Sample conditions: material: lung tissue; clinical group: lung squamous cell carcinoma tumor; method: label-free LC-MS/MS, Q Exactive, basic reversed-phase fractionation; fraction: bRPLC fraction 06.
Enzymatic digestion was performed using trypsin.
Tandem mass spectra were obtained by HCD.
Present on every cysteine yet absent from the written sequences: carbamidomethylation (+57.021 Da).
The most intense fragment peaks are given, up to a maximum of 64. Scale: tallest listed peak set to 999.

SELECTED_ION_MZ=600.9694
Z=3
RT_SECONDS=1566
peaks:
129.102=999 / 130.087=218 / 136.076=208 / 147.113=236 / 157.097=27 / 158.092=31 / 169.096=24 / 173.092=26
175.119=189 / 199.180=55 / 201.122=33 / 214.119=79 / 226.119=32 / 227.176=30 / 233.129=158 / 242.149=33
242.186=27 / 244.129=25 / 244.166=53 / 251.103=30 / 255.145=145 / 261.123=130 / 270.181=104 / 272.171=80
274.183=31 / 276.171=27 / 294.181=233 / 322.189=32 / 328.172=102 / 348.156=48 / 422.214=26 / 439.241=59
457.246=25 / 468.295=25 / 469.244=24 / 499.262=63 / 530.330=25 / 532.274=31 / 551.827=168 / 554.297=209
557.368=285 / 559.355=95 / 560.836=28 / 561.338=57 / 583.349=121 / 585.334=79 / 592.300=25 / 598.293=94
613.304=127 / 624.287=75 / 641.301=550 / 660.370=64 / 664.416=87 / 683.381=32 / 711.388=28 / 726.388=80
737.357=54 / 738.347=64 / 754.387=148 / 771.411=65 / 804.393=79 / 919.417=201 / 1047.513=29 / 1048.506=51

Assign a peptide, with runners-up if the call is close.
* [+43.0058]-QRPSEIKDYSPYFK [confident, 99%]

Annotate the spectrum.
mz,ion
129.102,y1-H2O
641.301,b5
147.113,y1
294.181,y2
130.087,y1-NH3
554.297,y4
136.076,immonium Y
919.417,y7
754.387,b6
613.304,a5
328.172,b2
726.388,a6
804.393,y6
499.262,b8++
348.156,internal YSP
1047.513,y8
276.171,y2-H2O
457.246,y3